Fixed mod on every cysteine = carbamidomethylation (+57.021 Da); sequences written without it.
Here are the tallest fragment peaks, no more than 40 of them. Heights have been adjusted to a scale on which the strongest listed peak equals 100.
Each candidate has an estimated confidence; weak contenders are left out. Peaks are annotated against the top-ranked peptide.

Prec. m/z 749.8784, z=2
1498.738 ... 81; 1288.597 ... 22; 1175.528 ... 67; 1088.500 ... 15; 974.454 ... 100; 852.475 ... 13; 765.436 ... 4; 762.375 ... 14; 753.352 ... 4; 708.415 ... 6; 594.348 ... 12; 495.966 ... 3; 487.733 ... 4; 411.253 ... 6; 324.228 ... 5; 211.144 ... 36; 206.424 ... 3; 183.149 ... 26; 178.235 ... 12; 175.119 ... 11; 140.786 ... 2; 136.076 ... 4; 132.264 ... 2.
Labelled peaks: {"y1 +R": 175.119, "y7": 762.375, "y9 +PD": 974.454, "y9++": 487.733, "y10 +N": 1088.500, "y11 +S": 1175.528, "b2 +PL": 211.144, "b3 +I": 324.228, "a2": 183.149}
Rank 1: PLISNPDSAENSVR [good]
PTMs: none; Bond coverage: 6 of 13; Protein match: Nuclear pore complex protein Nup98-Nup96 (LOC113508908, A0A7E5X573); Order not fixed by the main ion series: P1-L2, P6-D7, S8-V13

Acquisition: The study's record names Spodoptera frugiperda and Trichoplusia ni. Protease used: trypsin. Fragment m/z values are singly charged equivalents where a charge could be assigned, and as recorded otherwise.